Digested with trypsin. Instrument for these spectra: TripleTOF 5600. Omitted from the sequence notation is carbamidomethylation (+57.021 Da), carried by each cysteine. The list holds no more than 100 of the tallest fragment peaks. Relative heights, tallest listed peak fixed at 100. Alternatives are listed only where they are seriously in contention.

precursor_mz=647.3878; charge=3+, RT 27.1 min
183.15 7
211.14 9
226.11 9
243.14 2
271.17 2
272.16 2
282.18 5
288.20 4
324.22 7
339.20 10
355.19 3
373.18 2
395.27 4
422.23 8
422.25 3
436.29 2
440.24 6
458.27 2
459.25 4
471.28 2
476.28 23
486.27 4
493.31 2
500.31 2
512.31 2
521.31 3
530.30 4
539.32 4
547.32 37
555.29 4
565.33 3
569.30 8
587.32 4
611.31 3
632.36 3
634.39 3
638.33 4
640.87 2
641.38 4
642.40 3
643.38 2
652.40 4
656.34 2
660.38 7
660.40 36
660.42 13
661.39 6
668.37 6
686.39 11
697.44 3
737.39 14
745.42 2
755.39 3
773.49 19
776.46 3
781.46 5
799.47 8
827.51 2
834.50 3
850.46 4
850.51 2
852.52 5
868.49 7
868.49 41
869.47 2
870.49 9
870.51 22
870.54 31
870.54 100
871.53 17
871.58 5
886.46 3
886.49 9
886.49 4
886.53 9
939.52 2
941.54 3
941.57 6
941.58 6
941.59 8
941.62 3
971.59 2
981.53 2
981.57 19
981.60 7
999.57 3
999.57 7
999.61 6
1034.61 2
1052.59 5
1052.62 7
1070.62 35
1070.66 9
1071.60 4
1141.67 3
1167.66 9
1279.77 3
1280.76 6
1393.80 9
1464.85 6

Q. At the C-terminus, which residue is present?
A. R = arginine.

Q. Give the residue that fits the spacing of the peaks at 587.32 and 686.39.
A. A gap of 99.07 fits valine (V), residue mass 99.07.

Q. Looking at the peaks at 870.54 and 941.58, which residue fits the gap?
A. That is a gap of 71.04, so it matches alanine (A) (residue mass 71.04).

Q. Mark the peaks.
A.
288.20 y2 +IR
476.28 y4 +ST
547.32 y5 +A
660.40 y6 +L
773.49 y7 +L
870.54 y8 +P
941.58 y9 +A
471.28 y9^2+
1141.67 y11 +SI
373.18 b3 +FPQ
486.27 b4 +L
587.32 b5 +T
686.39 b6 +V
799.47 b7 +L
886.49 b8 +S
999.57 b9 +I
1070.62 b10 +A
1167.66 b11 +P
1280.76 b12 +L
1393.80 b13 +L
1464.85 b14 +A
271.17 y2-NH3
458.27 y4-H2O
459.25 y4-NH3
530.30 y5-NH3
642.40 y6-H2O
643.38 y6-NH3
852.52 y8-H2O
355.19 b3-H2O
569.30 b5-H2O
668.37 b6-H2O
781.46 b7-H2O
868.49 b8-H2O
869.47 b8-NH3
981.57 b9-H2O
1052.62 b10-H2O
971.59 a9
641.38 precursor-H2O^3+
183.15 int(PL-CO)
211.14 int(PL)
226.11 int(PQ)
272.16 int(SIA)
282.18 int(IAP)
324.22 int(PLL)
339.20 int(PQL)
395.27 int(IAPL)
440.24 int(PQLT)
539.32 int(PQLTV)
652.40 int(PQLTVL)

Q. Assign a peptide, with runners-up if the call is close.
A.
- FPQLTVLSIAPLLASTIR, 99%

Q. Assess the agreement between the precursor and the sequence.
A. The error is -4.7 ppm relative to the theoretical m/z of 647.3908.

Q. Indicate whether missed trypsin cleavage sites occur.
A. No, none.

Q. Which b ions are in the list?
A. b3, b4, b5, b6, b7, b8, b9, b10, b11, b12, b13 and b14.

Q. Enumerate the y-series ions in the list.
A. y2, y4, y5, y6, y7, y8, y9 and y11.